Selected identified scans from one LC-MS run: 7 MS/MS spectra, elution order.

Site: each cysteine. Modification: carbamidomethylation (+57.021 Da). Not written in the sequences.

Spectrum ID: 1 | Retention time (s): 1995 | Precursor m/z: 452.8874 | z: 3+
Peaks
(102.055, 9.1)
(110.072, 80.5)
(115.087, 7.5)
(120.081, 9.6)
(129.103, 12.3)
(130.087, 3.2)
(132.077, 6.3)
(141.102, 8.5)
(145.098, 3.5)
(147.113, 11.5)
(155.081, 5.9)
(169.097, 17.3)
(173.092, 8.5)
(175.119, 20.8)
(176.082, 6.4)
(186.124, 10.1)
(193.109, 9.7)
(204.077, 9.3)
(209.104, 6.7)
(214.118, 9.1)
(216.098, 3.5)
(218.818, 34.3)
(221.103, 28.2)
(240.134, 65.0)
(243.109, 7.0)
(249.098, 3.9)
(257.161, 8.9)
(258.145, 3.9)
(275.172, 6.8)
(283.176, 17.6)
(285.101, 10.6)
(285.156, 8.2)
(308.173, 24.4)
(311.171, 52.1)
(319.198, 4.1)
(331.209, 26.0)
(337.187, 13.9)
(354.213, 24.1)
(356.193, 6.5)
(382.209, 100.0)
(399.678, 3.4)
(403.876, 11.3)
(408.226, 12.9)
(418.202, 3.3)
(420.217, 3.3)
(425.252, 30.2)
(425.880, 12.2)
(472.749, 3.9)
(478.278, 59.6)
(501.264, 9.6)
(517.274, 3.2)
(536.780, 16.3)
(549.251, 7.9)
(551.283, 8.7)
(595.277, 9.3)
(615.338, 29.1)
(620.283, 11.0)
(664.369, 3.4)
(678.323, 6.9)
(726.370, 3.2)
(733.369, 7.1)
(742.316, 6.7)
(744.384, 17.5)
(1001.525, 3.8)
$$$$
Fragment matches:
y1 175.119
y3 331.209
y4 478.278
y5 615.338
y5(2+) 308.173
y6 744.384
y8(2+) 472.749
y9 1001.525
y9(2+) 501.264
y10(2+) 536.780
y11(3+) 403.876
b2 285.101
b7 742.316
y2-NH3 257.161
y6-H2O 726.370
b2-CH4SO 221.103
b7-CH4SO 678.323
internal AGS 216.098
internal GSI-H2O 240.134
internal GSI 258.145
E immonium 102.055
H immonium 110.072
F immonium 120.081
First choice: M[+15.9949]HAGSIEHFGVR
Reliability: 99%
Mods: oxidation on M1
Formula: C58H89N19O17S
Intensity explained: 46%
Neutral mass: 1355.640 Da

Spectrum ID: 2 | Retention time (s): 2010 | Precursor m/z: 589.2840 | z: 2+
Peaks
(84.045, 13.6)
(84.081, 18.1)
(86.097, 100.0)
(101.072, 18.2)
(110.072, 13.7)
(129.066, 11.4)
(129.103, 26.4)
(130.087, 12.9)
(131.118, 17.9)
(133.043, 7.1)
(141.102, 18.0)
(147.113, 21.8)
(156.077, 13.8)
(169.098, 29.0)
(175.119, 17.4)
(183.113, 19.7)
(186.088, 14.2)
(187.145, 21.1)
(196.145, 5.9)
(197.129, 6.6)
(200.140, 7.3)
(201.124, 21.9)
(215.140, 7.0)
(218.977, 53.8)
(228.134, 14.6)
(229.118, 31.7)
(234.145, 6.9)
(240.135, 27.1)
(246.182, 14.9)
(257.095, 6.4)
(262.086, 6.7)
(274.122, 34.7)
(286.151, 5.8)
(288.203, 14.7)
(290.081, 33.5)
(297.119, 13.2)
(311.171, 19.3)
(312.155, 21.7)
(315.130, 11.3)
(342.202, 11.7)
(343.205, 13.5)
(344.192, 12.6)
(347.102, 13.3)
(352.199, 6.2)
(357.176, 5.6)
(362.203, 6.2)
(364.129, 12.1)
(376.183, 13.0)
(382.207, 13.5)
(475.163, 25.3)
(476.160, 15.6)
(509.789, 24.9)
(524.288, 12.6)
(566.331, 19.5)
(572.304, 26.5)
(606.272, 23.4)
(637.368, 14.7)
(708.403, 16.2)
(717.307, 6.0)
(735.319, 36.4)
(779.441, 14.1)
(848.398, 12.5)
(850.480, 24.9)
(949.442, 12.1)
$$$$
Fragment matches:
y1 147.113
y3 376.183
y5 606.272
y6 735.319
y7 848.398
y8 949.442
b2 229.118
y1-H2O 129.103
y1-NH3 130.087
y6-H2O 717.307
b3-H2O 312.155
a2 201.124
E-H2O immonium 84.045
K-NH3 immonium 84.081
L/I immonium 86.097
First choice: LDTLETENDK
Reliability: 99%
Mods: none
Formula: C48H80N12O22
Intensity explained: 32%
Neutral mass: 1176.553 Da

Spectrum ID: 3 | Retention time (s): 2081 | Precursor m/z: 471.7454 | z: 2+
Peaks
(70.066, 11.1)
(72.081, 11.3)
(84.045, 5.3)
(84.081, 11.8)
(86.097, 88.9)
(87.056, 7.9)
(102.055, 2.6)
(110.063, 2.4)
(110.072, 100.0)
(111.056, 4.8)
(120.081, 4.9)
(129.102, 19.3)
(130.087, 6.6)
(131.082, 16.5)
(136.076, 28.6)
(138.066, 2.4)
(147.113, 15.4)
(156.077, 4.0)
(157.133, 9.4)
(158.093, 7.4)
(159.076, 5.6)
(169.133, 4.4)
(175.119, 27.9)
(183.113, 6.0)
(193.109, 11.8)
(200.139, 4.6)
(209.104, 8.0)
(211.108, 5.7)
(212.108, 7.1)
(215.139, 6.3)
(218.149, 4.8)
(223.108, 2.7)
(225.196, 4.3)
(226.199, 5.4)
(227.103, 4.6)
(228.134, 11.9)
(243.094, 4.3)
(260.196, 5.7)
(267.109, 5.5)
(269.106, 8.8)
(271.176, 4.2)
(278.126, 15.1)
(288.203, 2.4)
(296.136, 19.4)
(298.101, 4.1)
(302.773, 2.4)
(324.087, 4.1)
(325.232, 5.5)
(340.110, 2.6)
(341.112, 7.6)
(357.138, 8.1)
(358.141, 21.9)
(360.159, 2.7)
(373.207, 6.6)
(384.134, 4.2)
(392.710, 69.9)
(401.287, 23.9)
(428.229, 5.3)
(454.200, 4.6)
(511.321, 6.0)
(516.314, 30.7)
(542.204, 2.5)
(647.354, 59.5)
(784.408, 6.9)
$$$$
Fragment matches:
y1 175.119
y2 288.203
y3 401.287
y4 516.314
y5 647.354
y6 784.408
y6(2+) 392.710
y7(2+) 428.229
b2 159.076
b3 296.136
b5 542.204
y1-NH3 158.093
y2-NH3 271.176
b3-H2O 278.126
a2 131.082
internal AH 209.104
internal HM 269.106
internal MDI 360.159
internal HMD 384.134
L/I immonium 86.097
H immonium 110.072
First choice: SAHMDILR
Reliability: 99%
Mods: none
Formula: C39H67N13O12S
Intensity explained: 62%
Neutral mass: 941.476 Da

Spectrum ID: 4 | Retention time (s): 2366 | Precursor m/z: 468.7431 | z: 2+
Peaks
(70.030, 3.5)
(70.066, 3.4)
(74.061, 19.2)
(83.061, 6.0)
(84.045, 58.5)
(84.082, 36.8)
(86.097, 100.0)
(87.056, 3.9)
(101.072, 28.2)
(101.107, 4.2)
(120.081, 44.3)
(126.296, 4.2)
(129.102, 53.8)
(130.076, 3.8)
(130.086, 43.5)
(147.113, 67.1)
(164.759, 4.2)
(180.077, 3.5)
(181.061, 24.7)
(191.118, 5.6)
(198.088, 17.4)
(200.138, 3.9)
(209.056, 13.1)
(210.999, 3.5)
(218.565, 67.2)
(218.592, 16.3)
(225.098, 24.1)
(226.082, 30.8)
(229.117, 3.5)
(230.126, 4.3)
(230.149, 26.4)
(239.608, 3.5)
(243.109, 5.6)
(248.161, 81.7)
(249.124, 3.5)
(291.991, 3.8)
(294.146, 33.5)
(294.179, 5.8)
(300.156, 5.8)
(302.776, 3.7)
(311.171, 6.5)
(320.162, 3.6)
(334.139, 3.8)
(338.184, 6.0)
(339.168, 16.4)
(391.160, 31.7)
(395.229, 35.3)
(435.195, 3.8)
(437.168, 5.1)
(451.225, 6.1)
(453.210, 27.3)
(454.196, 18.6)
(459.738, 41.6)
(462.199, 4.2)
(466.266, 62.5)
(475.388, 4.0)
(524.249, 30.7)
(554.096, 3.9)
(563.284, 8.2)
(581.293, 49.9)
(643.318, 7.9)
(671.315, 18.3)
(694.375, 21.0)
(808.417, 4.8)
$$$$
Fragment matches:
y1 147.113
y2 248.161
y3 395.229
y4 466.266
y5 581.293
y6 694.375
y7 808.417
b2 243.109
y1-H2O 129.102
y1-NH3 130.086
y2-H2O 230.149
y5-H2O 563.284
b2-H2O 225.098
b2-NH3 226.082
b3-H2O 338.184
b3-NH3 339.168
b4-H2O 453.210
b4-NH3 454.196
b5-H2O 524.249
b6-H2O 671.315
a1 101.072
prec-H2O(2+) 459.738
internal LD 229.117
internal FT 249.124
internal LDA 300.156
internal AFT 320.162
internal DAF 334.139
T immonium 74.061
Q-NH3 immonium 84.045
K-NH3 immonium 84.082
L/I immonium 86.097
N immonium 87.056
K immonium 101.107
F immonium 120.081
First choice: QNLDAFTK
Reliability: 99%
Mods: none
Formula: C41H65N11O14
Intensity explained: 76%
Neutral mass: 935.472 Da

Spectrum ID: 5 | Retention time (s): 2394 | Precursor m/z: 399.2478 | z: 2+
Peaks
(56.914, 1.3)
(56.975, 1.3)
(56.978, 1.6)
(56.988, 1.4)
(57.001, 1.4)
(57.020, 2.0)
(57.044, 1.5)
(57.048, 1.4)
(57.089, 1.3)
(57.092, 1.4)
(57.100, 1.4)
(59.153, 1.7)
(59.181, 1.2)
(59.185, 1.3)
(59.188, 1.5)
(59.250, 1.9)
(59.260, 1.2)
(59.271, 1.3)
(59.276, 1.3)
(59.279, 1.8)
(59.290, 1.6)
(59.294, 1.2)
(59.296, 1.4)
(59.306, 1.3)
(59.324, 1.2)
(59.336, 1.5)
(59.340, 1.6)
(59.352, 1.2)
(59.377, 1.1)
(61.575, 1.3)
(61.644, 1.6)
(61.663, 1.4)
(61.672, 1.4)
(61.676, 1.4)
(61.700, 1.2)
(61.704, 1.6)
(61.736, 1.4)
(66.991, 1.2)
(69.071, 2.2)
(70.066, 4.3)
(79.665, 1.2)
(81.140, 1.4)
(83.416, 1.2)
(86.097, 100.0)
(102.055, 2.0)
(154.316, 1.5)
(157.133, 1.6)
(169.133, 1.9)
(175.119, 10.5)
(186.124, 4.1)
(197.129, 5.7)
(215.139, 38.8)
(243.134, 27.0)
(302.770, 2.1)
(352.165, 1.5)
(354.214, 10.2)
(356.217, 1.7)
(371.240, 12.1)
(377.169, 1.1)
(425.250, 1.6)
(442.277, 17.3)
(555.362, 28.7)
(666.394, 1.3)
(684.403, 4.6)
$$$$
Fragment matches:
y1 175.119
y3 371.240
y4 442.277
y5 555.362
y6 684.403
b2 243.134
b3 356.217
y3-NH3 354.214
y4-NH3 425.250
y6-H2O 666.394
a2 215.139
internal PV-CO 169.133
internal PV 197.129
P immonium 70.066
L/I immonium 86.097
E immonium 102.055
First choice: IEIAPVR
Reliability: 99%
Mods: none
Formula: C36H64N10O10
Intensity explained: 79%
Neutral mass: 796.481 Da

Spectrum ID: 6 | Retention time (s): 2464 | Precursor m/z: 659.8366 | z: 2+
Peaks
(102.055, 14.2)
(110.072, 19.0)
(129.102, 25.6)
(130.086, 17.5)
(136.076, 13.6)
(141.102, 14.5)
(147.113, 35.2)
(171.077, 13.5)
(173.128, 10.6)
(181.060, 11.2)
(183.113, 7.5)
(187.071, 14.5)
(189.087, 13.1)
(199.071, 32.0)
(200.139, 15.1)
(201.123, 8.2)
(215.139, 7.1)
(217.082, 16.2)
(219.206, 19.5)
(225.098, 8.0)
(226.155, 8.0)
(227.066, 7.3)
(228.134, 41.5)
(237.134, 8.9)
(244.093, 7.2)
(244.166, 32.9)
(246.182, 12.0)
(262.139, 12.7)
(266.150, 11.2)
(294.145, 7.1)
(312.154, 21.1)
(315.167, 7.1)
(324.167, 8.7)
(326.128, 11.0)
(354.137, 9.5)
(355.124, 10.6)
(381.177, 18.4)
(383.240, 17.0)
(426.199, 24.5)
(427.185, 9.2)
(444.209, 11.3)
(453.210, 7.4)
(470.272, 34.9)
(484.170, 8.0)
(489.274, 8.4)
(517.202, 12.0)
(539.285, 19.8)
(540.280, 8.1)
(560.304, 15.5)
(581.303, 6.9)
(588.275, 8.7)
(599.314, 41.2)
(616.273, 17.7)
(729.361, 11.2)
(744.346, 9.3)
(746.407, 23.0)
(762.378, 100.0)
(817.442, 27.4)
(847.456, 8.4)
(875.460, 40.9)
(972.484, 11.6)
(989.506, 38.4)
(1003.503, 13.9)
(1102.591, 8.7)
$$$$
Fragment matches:
y1 147.113
y2 246.182
y3 383.240
y4 470.272
y5 599.314
y6 762.378
y7 875.460
y8 989.506
y9 1102.591
b2 217.082
b4 444.209
y1-H2O 129.102
y1-NH3 130.086
y5-H2O 581.303
y8-NH3 972.484
b2-H2O 199.071
b3-H2O 312.154
b4-H2O 426.199
b4-NH3 427.185
b5-H2O 539.285
a1 102.055
a2 189.087
internal SL-CO 173.128
internal SL-H2O 183.113
internal LN-CO 200.139
internal SL 201.123
internal SH 225.098
internal LN 228.134
internal HV 237.134
internal SLN 315.167
internal SHV 324.167
internal ESHV 453.210
internal YESH 517.202
H immonium 110.072
Y immonium 136.076
First choice: ESLNLYESHVK
Reliability: 99%
Mods: none
Formula: C58H91N15O20
Intensity explained: 66%
Neutral mass: 1317.659 Da

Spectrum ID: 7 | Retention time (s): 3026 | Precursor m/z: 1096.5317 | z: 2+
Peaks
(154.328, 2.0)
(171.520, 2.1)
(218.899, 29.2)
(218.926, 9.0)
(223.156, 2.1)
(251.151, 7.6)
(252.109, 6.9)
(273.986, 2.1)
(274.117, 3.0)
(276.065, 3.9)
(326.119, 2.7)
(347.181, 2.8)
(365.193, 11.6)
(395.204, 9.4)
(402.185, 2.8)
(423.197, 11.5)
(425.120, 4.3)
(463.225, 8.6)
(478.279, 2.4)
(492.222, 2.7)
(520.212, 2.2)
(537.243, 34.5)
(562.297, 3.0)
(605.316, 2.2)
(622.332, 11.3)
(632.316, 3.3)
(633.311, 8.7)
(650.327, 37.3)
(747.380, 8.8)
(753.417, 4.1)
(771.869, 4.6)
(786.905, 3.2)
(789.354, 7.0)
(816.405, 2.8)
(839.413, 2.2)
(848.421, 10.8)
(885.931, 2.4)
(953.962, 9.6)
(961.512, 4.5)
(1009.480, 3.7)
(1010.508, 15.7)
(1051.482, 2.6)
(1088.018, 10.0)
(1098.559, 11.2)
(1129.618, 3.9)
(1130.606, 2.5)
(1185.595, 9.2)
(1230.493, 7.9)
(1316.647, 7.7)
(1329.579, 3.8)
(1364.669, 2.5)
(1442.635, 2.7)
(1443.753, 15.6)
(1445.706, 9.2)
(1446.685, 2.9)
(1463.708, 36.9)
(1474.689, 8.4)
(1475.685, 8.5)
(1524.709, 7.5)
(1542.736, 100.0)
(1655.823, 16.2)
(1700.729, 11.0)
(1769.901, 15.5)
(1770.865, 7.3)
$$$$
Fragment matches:
y5 463.225
y6 562.297
y9 848.421
y10 961.512
y11 1098.559
y12 1185.595
y13 1316.647
y15 1542.736
y15(2+) 771.869
y16 1655.823
y18(2+) 953.962
y19(2+) 1010.508
b4 423.197
b5 537.243
b6 650.327
b7 747.380
b13 1445.706
b20(2+) 1009.480
y15-H2O 1524.709
b5-NH3 520.212
b6-H2O 632.316
b6-NH3 633.311
a4 395.204
a6 622.332
prec-NH3(2+) 1088.018
internal IH-CO 223.156
internal IH 251.151
internal HN 252.109
internal IHN 365.193
internal IHNL 478.279
First choice: GDIHNLPEMSHITNAVSGSGR
Reliability: 99%
Mods: none
Formula: C90H146N30O32S
Intensity explained: 64%
Neutral mass: 2191.049 Da

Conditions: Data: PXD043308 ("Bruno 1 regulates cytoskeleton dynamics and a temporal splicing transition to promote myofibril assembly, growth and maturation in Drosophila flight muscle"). The sample analysed here came from Drosophila melanogaster. Sample details: material: flight muscle. Enzymatic digestion was performed using trypsin. MS instrument: Q Exactive HF | fragmentation: HCD.